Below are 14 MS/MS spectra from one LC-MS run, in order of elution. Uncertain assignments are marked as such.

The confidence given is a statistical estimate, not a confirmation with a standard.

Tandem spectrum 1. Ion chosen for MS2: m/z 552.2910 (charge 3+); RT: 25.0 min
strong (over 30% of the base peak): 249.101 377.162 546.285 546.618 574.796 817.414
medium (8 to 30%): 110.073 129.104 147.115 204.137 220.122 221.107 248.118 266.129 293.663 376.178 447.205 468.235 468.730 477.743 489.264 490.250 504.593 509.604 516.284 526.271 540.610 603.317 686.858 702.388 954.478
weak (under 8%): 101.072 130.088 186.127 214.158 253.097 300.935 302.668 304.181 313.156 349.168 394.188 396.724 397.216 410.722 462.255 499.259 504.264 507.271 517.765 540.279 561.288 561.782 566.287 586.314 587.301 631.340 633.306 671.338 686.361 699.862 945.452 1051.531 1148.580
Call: QHQLPPHDVSPSQGK
Estimated confidence: secure, 99%
Monoisotopic mass: 1653.8223 Da
Matched intensity: 88%
Peak labels:
y11++	574.796
precursor-NH3+++	546.618
precursor-H2O+++	546.285
b3-NH3	377.162
b2-NH3	249.101
y8	817.414
b4-H2O	489.264
b4-NH3	490.250
Imm-H	110.073
y5	516.284
y6	603.317
b2-H2O	248.118
y7	702.388
b8-NH3++	468.730
int. PPHD	447.205
y2	204.137
y9++	477.743
y10++	526.271
b5-H2O++	293.663
b8-H2O++	468.235
y1-H2O	129.104
b2	266.129
y9	954.478
y13-NH3++	686.858
b3-H2O	376.178
y1	147.115
y14+++	509.604
y12++	631.340
a1	101.072
y10	1051.531
b7-H2O++	410.722
b3	394.188
y1-NH3	130.088
b5-NH3	587.301
b9-H2O++	517.765
int. PPHDVS	633.306
b10-H2O++	561.288
b4	507.271
y13-H2O++	686.361
y2-H2O	186.127
y11-NH3++	566.287
b10-NH3++	561.782
y11	1148.580
b5-H2O	586.314
int. HD	253.097
int. PSQ	313.156
b5++	302.668
y5-NH3	499.259

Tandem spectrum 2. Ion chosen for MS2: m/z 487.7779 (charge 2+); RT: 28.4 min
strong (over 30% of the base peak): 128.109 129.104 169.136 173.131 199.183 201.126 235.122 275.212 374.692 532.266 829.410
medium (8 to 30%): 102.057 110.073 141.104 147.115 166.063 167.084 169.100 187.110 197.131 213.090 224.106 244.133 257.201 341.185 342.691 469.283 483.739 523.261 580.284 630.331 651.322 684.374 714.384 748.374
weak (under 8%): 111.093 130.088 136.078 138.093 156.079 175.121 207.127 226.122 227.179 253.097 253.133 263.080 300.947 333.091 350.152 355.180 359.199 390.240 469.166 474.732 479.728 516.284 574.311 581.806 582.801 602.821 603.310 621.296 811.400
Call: IIPAGTGM[+15.9949]AK
Estimated confidence: secure, 99%
Monoisotopic mass: 973.5267 Da
Matched intensity: 28%
Peak labels:
y8++	374.692
y1-H2O	129.104
a2	199.183
y2-NH3	201.126
y8	748.374
y6	580.284
y7	651.322
y8-CH4SO	684.374
y5	523.261
y8-CH4SO++	342.691
y1	147.115
b2	227.179
y6-CH4SO	516.284
y1-NH3	130.088

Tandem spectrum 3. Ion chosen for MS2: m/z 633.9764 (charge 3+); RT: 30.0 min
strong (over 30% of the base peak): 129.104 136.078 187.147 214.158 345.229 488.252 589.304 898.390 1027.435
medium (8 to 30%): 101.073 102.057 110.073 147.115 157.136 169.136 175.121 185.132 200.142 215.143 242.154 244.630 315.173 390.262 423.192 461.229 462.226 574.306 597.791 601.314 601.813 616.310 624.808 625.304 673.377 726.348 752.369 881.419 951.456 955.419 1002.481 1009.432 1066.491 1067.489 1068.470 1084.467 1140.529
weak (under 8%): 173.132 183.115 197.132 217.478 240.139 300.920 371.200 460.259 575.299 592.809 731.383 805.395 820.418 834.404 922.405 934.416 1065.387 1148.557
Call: TIEKETTSEEYTPSER
Estimated confidence: probable, 90%
Monoisotopic mass: 1898.8745 Da
Matched intensity: 28%
Protein: Acyl-CoA synthetase FdrA (CKN69_09945, A0A7Z8G4K2)
Peak labels:
y4	488.252
a2	187.147
Imm-Y	136.078
y5	589.304
y1	175.121
y6	752.369
b2	215.143
b9-NH3	1002.481
y7	881.419
Imm-E	102.057
y4++	244.630
b10	1148.557
b2-H2O	197.132

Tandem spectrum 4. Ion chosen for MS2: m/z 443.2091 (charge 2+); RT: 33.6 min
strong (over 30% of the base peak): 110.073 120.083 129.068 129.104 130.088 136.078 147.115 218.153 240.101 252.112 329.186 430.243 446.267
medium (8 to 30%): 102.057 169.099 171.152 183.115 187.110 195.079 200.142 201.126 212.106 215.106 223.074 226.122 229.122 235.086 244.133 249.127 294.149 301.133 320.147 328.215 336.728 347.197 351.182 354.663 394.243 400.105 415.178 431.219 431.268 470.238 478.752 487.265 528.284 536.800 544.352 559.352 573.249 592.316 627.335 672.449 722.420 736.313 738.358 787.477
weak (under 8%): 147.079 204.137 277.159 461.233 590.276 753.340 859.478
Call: FEEFEGK
Estimated confidence: favoured, 75%
Close rivals: other (outside chance, 25%)
Peak labels:
y1	147.115
y1-NH3	130.088
Imm-F	120.083
a2	249.127
y2-NH3	187.110
y2	204.137

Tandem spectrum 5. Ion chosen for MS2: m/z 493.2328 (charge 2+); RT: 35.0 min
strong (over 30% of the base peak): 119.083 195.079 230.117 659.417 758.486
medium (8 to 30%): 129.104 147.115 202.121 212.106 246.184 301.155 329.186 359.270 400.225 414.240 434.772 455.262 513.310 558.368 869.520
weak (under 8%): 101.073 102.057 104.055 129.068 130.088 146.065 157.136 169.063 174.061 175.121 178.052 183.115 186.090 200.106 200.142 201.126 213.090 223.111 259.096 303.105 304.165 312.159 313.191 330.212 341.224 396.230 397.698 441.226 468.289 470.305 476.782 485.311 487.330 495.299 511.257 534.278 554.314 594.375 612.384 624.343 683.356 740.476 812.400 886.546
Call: [+42.0106]-MEEIHER
Estimated confidence: probable, 90%
Monoisotopic mass: 984.4335 Da
Matched intensity: 8%
Protein: Phosphate transport system permease protein (pstC, A0A2R7ZY72)
Peak labels:
y3	441.226
y6	812.400
a1	146.065
Imm-E	102.057
b1	174.061
y4	554.314
y5	683.356
Imm-M	104.055
y6-H2O++	397.698
y1	175.121
b2	303.105
y2	304.165

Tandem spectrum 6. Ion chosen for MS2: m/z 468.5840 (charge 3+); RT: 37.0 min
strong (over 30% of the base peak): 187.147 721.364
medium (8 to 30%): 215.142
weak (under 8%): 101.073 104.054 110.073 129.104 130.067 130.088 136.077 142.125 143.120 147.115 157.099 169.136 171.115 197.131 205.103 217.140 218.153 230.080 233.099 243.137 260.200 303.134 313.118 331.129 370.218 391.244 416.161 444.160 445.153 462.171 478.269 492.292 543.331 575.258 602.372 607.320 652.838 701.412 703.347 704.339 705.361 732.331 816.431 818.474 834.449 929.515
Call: TMIELDGTPNKGK
Estimated confidence: probable, 90%
Monoisotopic mass: 1402.7126 Da
Matched intensity: 10%
Peak labels:
y1	147.115
a2	205.103
y1-H2O	129.104
b2	233.099
y1-NH3	130.088
y5	543.331
y9	929.515
y8	816.431
b6	703.347
Imm-M	104.054
Another precursor seems to contribute: TINDTMLK (2+), giving b2 215.142, y2 260.200, y3 391.244, y4 492.292, y5 607.320, y6 721.364, y7 834.449

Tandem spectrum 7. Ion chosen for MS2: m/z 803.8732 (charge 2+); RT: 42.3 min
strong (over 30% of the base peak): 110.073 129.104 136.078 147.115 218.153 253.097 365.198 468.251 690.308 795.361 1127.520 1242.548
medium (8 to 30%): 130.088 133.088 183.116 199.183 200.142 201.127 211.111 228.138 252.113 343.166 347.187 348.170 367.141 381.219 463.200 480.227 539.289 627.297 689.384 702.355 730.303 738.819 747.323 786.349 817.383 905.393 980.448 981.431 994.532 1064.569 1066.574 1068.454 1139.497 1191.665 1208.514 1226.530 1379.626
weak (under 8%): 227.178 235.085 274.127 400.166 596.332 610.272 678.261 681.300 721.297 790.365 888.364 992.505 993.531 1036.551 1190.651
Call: LNHDFYDYASYAK
Estimated confidence: secure, 99%
Monoisotopic mass: 1605.7100 Da
Matched intensity: 81%
Peak labels:
y11++	690.308
Imm-Y	136.078
Imm-H	110.073
y10	1242.548
y2	218.153
y1	147.115
precursor-NH3++	795.361
y9	1127.520
int. HD	253.097
y1-H2O	129.104
b3	365.198
y4	468.251
y6	702.355
b4	480.227
y8	980.448
y3	381.219
y1-NH3	130.088
y7	817.383
b3-H2O	347.187
b4-NH3	463.200
y5	539.289
b5	627.297
b7	905.393
b10-H2O	1208.514
a2	200.142
int. NH	252.113
b3-NH3	348.170
b2	228.138
y6-NH3++	343.166
y12-NH3++	738.819
y2-NH3	201.127
b10	1226.530
b2-NH3	211.111
b9	1139.497
int. NHD	367.141
b8	1068.454
y11-H2O++	681.300
b6	790.365
b7-NH3	888.364
int. HDF	400.166
b5-NH3	610.272

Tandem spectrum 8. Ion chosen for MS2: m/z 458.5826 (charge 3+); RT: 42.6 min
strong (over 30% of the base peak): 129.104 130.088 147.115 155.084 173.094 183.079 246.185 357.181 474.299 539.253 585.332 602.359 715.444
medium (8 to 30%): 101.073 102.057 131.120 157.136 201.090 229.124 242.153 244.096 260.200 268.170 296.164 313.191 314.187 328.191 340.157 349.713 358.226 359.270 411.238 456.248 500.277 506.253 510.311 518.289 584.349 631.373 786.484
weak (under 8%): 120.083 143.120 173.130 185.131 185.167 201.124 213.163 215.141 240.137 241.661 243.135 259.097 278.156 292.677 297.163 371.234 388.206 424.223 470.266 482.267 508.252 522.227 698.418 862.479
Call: EKLENELEELK
Estimated confidence: secure, 99%
Monoisotopic mass: 1372.7086 Da
Matched intensity: 20%
Protein: Transcription elongation factor GreA (greA, A0A2R8A0Z4)
Peak labels:
y1	147.115
y1-NH3	130.088
y1-H2O	129.104
a1	102.057
y4	518.289
b4	500.277
y2	260.200
y5	631.373
b3	371.234
b2-H2O	240.137
b4-H2O	482.267
Another precursor seems to contribute: EALQDLVK (2+), giving b2 201.090, y2 246.185, y3 359.270, y4 474.299, y5 602.359, y6 715.444, y7 786.484

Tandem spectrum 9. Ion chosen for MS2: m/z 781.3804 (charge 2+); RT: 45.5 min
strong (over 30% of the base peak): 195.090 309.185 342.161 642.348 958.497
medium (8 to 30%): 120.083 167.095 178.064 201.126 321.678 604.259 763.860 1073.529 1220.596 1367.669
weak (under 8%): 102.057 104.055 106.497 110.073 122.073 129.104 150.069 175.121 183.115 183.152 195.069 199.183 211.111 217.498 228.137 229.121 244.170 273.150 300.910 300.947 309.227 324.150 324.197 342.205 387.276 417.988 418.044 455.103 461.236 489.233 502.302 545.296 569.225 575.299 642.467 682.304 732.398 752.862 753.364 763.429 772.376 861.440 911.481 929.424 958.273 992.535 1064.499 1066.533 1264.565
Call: GHFFDPETEDVIR
Estimated confidence: secure, 99%
Monoisotopic mass: 1560.7209 Da
Matched intensity: 54%
Peak labels:
b2	195.090
y8	958.497
b3	342.161
y11	1367.669
y10	1220.596
Imm-F	120.083
b5	604.259
y9	1073.529
a2	167.095
y1	175.121
y3	387.276
b4	489.233
Imm-H	110.073
b3-H2O	324.150
y6	732.398
precursor-H2O++	772.376
y4	502.302
y12++ isotope	753.364
Imm-E	102.057
y12++	752.862
a4	461.236
y7	861.440

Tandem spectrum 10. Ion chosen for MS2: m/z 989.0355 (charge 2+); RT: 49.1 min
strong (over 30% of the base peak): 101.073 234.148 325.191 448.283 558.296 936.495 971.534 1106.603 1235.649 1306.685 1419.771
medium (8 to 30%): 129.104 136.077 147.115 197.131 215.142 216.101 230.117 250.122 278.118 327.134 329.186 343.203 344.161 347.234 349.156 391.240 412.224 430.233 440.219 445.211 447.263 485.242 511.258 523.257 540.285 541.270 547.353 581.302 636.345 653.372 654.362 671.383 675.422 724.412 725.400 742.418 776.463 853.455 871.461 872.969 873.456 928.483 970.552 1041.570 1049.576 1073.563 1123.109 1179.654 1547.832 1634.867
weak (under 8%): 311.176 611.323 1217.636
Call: LTQSQLAEGIC[+57.0215]TQVTISK
Estimated confidence: secure, 99%
Monoisotopic mass: 1976.0248 Da
Matched intensity: 79%
Protein: Helix-turn-helix transcriptional regulator (CKN69_05805, A0A2R8A313)
Peak labels:
y12	1306.685
y10	1106.603
y11	1235.649
y8	936.495
y4	448.283
y2	234.148
y13	1419.771
Imm-Q	101.073
b3-H2O	325.191
b5	558.296
b6	671.383
b5-H2O	540.285
y5	547.353
y3	347.234
int. QS	216.101
y9	1049.576
b4-H2O	412.224
y7	776.463
b6-H2O	653.372
y15	1634.867
int. QSQ	344.161
int. SQL	329.186
b4	430.233
b2-H2O	197.131
int. TQ	230.117
b3	343.203
y1	147.115
y1-H2O	129.104
b8	871.461
b7	742.418
b2	215.142
y16-NH3++	873.456
y14	1547.832
b9	928.483
b7-H2O	724.412
b7-NH3	725.400
b5-NH3	541.270
b8-H2O	853.455
b10	1041.570
int. TQSQ	445.211
y11-H2O	1217.636
int. SQL-H2O	311.176

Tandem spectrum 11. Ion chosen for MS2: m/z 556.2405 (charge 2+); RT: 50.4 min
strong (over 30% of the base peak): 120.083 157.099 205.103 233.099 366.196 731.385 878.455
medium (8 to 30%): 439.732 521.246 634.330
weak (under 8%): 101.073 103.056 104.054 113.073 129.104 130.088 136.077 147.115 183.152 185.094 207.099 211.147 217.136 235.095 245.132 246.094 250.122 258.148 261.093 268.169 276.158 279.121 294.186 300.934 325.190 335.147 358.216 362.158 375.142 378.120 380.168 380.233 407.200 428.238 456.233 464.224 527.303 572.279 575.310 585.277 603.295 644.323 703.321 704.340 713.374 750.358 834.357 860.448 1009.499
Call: NYMMDYFK
Estimated confidence: probable, 90%
Monoisotopic mass: 1110.4514 Da
Matched intensity: 10%
Peak labels:
Imm-F	120.083
y1	147.115
a2	250.122
y1-H2O	129.104
Imm-M	104.054
Imm-Y	136.077
y1-NH3	130.088
y6	834.357
y5	703.321
b2-NH3	261.093
y2	294.186
y4	572.279
Another precursor seems to contribute: TMFPLGGMEK (2+), giving b2 233.099, y2 276.158, b3 380.168, y3 407.200, y4 464.224, y5 521.246, y6 634.330, y7 731.385, y8 878.455, y9 1009.499

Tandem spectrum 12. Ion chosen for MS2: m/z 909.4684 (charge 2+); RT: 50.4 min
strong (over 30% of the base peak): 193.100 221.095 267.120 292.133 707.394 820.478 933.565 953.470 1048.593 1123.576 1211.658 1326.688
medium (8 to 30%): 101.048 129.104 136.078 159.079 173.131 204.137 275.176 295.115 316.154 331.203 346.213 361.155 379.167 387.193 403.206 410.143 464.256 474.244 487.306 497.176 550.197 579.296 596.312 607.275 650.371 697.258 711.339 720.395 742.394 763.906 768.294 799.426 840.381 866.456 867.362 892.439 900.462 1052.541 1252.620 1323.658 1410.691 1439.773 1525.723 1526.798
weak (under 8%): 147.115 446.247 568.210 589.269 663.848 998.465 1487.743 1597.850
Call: GYASLDYDLIGYRPSK
Estimated confidence: secure, 99%
Monoisotopic mass: 1816.8996 Da
Matched intensity: 64%
Peak labels:
y6	707.394
y11	1326.688
b2	221.095
y10	1211.658
y7	820.478
y9	1048.593
a2	193.100
b3	292.133
y8	933.565
Imm-Y	136.078
y13++	763.906
y14++	799.426
b4	379.167
y3	331.203
y4	487.306
y13	1526.798
b4-H2O	361.155
y12	1439.773
b5-H2O	474.244
y5	650.371
y1-H2O	129.104
int. ASLD	387.193
y12++	720.395
b8-H2O	867.362
int. AS	159.079
b6	607.275
precursor-H2O++	900.462
int. SLD	316.154
b6-H2O	589.269
y11++	663.848
y14	1597.850
b13	1487.743
y1	147.115
b9	998.465
Another precursor seems to contribute: M[+15.9949]FDSAEAVIEDSYAAGK (2+), giving y2 204.137, y3 275.176, b2 295.115, y4 346.213, b3 410.143, b4 497.176, y6 596.312, b6 697.258, y7 711.339, b7 768.294, y8 840.381, y9 953.470, y10 1052.541, y11 1123.576, y12 1252.620, y13 1323.658, y14 1410.691, y15 1525.723

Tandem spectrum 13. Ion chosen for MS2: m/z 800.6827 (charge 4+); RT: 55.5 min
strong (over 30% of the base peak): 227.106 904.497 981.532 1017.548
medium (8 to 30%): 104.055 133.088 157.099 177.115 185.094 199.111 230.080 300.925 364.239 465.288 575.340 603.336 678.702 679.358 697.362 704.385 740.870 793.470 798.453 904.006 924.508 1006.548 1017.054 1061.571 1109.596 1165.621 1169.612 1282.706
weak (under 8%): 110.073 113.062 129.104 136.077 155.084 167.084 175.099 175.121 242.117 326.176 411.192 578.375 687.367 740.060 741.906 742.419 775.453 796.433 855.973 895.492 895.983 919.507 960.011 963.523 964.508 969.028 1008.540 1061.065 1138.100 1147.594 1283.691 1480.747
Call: ILHTLTNMGPSPEPNLTVLYSSKEPTGFR
Estimated confidence: probable, 90%
Monoisotopic mass: 3198.6383 Da
Matched intensity: 24%
Protein: Formate acetyltransferase (pflB, A0AAW9KBM5)
Peak labels:
b9	981.532
b8	924.508
b7	793.470
Imm-M	104.055
b19-NH3++	1006.548
b11	1165.621
b4	465.288
b3	364.239
b7-H2O	775.453
Imm-Y	136.077
b9-NH3	964.508
y16-H2O++	895.983
int. GPS	242.117
b5	578.375
y1	175.121
b9-H2O	963.523
int. PSPE	411.192
Imm-H	110.073

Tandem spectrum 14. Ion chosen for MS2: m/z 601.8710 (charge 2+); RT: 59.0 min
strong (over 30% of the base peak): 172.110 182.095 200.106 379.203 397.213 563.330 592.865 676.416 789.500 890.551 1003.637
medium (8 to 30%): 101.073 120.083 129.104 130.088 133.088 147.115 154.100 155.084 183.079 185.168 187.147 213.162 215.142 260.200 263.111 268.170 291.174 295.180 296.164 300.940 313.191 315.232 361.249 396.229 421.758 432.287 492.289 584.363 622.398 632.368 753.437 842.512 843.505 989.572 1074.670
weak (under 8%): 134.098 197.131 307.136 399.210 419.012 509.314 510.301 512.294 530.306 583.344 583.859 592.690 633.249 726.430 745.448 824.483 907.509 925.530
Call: QAITLLMATLK
Estimated confidence: secure, 99%
Monoisotopic mass: 1201.7104 Da
Matched intensity: 68%
Peak labels:
precursor-H2O++	592.865
y6	676.416
y8	890.551
b2-H2O	182.095
y9	1003.637
y5	563.330
y7	789.500
b2	200.106
a2	172.110
b4-NH3	397.213
int. IT-CO	187.147
int. IT	215.142
b3	313.191
y4	432.287
y1	147.115
y3	361.249
b3-H2O	295.180
y1-H2O	129.104
y2	260.200
b3-NH3	296.164
b7-H2O	753.437
y1-NH3	130.088
b6-H2O	622.398
b2-NH3	183.079
y10	1074.670
a1	101.073
b4-H2O	396.229
b5-H2O	509.314
b5-NH3	510.301
b8-H2O	824.483
b9-H2O	925.530
int. IT-H2O	197.131

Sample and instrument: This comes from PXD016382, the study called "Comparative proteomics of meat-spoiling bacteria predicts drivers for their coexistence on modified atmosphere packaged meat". Conditions of this sample: material: bacterial cells; medium: meat simulation medium; time: exponential growth phase. Proteolytic enzyme: trypsin. Fragment spectra were generated by HCD and measured on Q Exactive HF-X.